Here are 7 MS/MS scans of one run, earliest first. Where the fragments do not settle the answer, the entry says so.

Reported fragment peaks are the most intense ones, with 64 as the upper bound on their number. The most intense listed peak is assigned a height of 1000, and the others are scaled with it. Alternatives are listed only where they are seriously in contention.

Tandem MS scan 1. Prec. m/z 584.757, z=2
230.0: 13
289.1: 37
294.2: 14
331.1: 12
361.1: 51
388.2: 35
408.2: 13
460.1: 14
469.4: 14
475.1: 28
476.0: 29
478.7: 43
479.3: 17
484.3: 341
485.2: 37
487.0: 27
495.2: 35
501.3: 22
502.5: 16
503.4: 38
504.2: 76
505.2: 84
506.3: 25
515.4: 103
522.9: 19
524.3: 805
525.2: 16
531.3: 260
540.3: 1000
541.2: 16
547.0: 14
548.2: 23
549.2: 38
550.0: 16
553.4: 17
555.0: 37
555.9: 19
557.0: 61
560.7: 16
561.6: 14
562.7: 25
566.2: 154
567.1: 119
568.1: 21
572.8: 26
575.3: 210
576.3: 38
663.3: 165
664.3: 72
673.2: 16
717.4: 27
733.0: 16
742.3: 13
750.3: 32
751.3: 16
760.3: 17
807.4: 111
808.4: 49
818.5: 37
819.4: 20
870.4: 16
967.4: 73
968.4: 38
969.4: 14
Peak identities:
495.2 → y4
566.2 → y5
663.3 → y6
750.3 → y7
807.4 → y8
967.4 → y9
484.3 → y9²⁺
361.1 → b3
505.2 → b5
548.2 → y5-H2O
575.3 → precursor-H2O²⁺
506.3 → b5 13C
664.3 → y6 13C
751.3 → y7 13C
808.4 → y8 13C
968.4 → y9 13C
Suggested sequence: AEC(cam)GSPASNFK as its M+1 isotope
Certainty: firm, 99%
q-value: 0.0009
Observed mass: 1167.499 Da (M+1 peak)
Order not shown by the fragments: A1-E2, S8-K11

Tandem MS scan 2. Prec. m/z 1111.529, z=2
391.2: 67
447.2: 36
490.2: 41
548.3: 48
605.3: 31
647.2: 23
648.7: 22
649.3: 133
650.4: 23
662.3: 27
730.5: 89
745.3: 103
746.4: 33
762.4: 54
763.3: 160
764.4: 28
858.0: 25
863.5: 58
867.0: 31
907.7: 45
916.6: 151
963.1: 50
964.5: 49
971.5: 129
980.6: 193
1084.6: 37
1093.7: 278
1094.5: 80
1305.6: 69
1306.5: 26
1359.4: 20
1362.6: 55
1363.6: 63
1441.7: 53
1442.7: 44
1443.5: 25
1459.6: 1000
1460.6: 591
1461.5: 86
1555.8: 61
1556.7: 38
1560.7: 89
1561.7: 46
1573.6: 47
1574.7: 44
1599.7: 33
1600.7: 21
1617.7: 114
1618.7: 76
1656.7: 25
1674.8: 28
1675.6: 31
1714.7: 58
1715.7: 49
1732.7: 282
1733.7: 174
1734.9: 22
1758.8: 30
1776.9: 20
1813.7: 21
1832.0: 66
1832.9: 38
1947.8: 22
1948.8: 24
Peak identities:
447.2 → y5
548.3 → y6
649.3 → y7
762.4 → y8
863.5 → y9
964.5 → y10
1093.7 → y11
1305.6 → y13
1362.6 → y14
1459.6 → y15
730.5 → y15²⁺
1560.7 → y16
1617.7 → y17
1732.7 → y18
867.0 → y18²⁺
1832.0 → y19
916.6 → y19²⁺
980.6 → y20²⁺
391.2 → b3
490.2 → b4
605.3 → b5
662.3 → b6
763.3 → b7
1359.4 → b13
1573.6 → b15
1674.8 → b16
1947.8 → b19
1441.7 → y15-H2O
1599.7 → y17-H2O
1714.7 → y18-H2O
971.5 → y20-H2O²⁺
1555.8 → b15-H2O
1656.7 → b16-H2O
1758.8 → b17-NH3
745.3 → b7-H2O or y8-NH3
650.4 → y7 13C
764.4 → b7 13C
1094.5 → y11 13C
1306.5 → y13 13C
1561.7 → y16 13C
1574.7 → b15 13C
1618.7 → y17 13C
1675.6 → b16 13C
1733.7 → y18 13C
1948.8 → b19 13C
Suggested sequence: YVQVN(deam)GTPGPDETTLTTGDAGK
Certainty: firm, 99%
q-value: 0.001
Observed mass: 2221.043 Da
Order not shown by the fragments: Y1-V2, P10-D11, G18-D19, A20-K22

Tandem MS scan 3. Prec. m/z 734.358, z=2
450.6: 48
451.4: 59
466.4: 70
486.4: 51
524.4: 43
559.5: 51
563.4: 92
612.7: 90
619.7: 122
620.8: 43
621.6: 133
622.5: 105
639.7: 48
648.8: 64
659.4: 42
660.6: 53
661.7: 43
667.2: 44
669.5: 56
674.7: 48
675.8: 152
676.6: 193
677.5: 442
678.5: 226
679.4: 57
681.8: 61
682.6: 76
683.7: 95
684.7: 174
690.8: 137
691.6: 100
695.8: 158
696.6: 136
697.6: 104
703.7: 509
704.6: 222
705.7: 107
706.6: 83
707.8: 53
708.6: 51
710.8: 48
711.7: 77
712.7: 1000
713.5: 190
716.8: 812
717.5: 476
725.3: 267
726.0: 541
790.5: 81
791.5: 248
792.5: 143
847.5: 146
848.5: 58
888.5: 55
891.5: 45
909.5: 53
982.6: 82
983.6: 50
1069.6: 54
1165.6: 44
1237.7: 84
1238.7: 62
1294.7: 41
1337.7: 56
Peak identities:
466.4 → y3
677.5 → y5
790.5 → y6
847.5 → y7
791.5 → b7
888.5 → b8
1165.6 → b10
563.4 → y4-NH3
659.4 → y5-H2O
1337.7 → y11-NH3
621.6 → y10²⁺ or b5
725.3 → precursor-H2O²⁺
792.5 → b7 13C
848.5 → y7 13C
Suggested sequence: ILLLDGLPNYQR and an iron(III) ion in place of three protons (+52.911 Da), position not fixed by the fragments
Certainty: good, 90%
Observed mass: 1466.701 Da

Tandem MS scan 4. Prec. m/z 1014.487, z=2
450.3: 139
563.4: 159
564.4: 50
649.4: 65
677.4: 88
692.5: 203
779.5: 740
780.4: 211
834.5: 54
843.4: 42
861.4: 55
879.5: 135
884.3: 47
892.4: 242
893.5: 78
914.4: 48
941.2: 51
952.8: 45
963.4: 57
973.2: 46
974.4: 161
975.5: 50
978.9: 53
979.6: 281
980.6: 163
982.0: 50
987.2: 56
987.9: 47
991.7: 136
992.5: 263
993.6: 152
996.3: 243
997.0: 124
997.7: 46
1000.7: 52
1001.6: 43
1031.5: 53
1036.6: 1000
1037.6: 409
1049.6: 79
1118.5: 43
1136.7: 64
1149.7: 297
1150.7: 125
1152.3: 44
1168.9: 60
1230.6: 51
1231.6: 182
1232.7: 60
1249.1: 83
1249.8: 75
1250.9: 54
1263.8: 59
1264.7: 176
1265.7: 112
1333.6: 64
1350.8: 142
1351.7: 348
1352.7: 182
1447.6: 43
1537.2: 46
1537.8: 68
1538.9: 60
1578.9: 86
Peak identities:
450.3 → y4
563.4 → y5
692.5 → y6
779.5 → y7
892.4 → y8
979.6 → y9
1036.6 → y10
1149.7 → y11
1264.7 → y12
1351.7 → y13
1537.8 → y14
677.4 → b5
879.5 → b7
992.5 → b8
1049.6 → b9
1136.7 → b10
1578.9 → b14
861.4 → b7-H2O
974.4 → b8-H2O
1031.5 → b9-H2O
1118.5 → b10-H2O
1231.6 → b11-H2O
1447.6 → b13-H2O
649.4 → a5
564.4 → y5 13C
780.4 → y7 13C
893.5 → y8 13C
980.6 → y9 13C
993.6 → b8 13C
1037.6 → y10 13C
1150.7 → y11 13C
1265.7 → y12 13C
1352.7 → y13 13C
1538.9 → y14 13C
Suggested sequence: LFDDWSN(deam)LGSISELSTSR
Certainty: firm, 98%
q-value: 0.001
Observed mass: 2026.959 Da
Order not shown by the fragments: L1-D4, S15-R18

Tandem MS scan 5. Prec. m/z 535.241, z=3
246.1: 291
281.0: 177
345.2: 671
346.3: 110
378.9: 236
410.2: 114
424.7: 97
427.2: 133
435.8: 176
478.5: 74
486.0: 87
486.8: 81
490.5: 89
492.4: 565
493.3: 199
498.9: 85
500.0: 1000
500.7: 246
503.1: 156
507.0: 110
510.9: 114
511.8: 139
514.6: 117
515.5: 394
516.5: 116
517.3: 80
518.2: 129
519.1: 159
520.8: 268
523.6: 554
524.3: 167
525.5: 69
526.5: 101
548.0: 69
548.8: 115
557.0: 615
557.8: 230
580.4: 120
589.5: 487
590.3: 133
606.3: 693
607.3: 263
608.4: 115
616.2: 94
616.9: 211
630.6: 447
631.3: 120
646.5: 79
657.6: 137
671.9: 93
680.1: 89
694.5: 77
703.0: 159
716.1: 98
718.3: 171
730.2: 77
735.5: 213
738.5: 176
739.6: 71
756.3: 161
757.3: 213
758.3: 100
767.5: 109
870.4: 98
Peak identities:
246.1 → y2
345.2 → y3
492.4 → y4
606.3 → y5
735.5 → y6
424.7 → y7²⁺
515.5 → y8²⁺
589.5 → y9²⁺
703.0 → y11²⁺
738.5 → y12²⁺
427.2 → b5
756.3 → b7
378.9 → b7²⁺
500.0 → b9²⁺
557.0 → b10²⁺
630.6 → b11²⁺
718.3 → y6-NH3
410.2 → b5-NH3
493.3 → y4 13C
607.3 → y5 13C
Suggested sequence: AGANLFELENFVAR with an iron(III) ion in place of three protons (+52.911 Da); the site is not settled
Certainty: good, 90%
Observed mass: 1602.701 Da

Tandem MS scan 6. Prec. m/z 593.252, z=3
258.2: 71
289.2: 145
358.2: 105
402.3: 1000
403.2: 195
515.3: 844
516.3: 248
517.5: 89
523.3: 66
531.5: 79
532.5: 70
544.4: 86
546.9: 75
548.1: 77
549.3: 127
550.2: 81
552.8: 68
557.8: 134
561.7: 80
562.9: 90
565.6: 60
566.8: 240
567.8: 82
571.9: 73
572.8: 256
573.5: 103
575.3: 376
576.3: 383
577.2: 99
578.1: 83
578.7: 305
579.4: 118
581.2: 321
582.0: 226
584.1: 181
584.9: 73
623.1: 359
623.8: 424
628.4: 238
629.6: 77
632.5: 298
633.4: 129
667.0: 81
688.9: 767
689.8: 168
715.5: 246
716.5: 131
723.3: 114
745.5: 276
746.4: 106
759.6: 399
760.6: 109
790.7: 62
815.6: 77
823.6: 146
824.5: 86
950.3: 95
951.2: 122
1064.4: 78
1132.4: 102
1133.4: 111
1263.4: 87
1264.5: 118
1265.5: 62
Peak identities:
289.2 → y2
402.3 → y3
515.3 → y4
258.2 → y4²⁺
628.4 → y5
715.5 → y6
358.2 → y6²⁺
950.3 → b7
1263.4 → b10
632.5 → b10²⁺
688.9 → b11²⁺
745.5 → b12²⁺
523.3 → b8-H2O²⁺
566.8 → b9-H2O²⁺
403.2 → y3 13C
516.3 → y4 13C
716.5 → y6 13C
Suggested sequence: MPC(cam)TEDYLSLILNR plus an iron(III) ion in place of three protons (+52.911 Da), site not determined
Certainty: good, 90%
Observed mass: 1776.734 Da

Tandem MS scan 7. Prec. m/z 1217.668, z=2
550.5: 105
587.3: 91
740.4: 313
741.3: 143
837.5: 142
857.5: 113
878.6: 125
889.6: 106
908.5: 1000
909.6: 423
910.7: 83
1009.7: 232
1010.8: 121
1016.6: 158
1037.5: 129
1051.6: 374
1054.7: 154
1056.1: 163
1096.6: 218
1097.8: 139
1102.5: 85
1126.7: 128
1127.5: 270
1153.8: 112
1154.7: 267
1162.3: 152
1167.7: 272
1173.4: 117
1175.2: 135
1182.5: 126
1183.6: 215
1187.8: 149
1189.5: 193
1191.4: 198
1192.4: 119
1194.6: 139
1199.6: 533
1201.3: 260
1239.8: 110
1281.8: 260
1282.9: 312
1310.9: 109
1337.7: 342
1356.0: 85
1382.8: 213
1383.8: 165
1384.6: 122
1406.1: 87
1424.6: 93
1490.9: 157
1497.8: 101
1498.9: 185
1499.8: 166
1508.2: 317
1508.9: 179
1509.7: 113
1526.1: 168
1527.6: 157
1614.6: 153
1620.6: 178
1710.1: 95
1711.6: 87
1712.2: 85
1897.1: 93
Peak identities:
740.4 → y7
908.5 → y9
1009.7 → y10
1096.6 → y11
1167.7 → y12
1281.8 → y13
1382.8 → y14
1497.8 → y15
1710.1 → y17
837.5 → b7
1051.6 → b9
1337.7 → b12
1508.9 → b14-NH3
741.3 → y7 13C
909.6 → y9 13C
1010.8 → y10 13C
1383.8 → y14 13C
Suggested sequence: LPITLWIVDTNASTPAPAANLVR as its M+1 isotope
Certainty: fair, 75%
Other possibilities: LPITLWIVDTN(deam)ASTPAPAANLVR - speculative, 5%; LPITLWIVDTNASTPAPAAN(deam)LVR - speculative, 5%
The extra dalton could be deamidation or an isotope peak.
Observed mass: 2433.321 Da (M+1 peak)

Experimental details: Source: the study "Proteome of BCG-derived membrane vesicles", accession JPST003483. Sample organism: Mycobacterium tuberculosis variant bovis BCG. Vesicle proteins (10 µg) separated by 12% SDS-PAGE, Coomassie stained, 4 gel pieces per lane excised, reduced, alkylated, trypsin in-gel digested; nanoLC-MS/MS on Orbitrap Velos Pro with Advance UHPLC. Sample conditions: strain: BCG; material: membrane vesicles; extract: SDS-PAGE in-gel tryptic digest. The protein sample was treated with trypsin for digestion. The data come from LTQ Orbitrap Velos Pro. The fragment scans are low resolution (about ±0.5 m/z).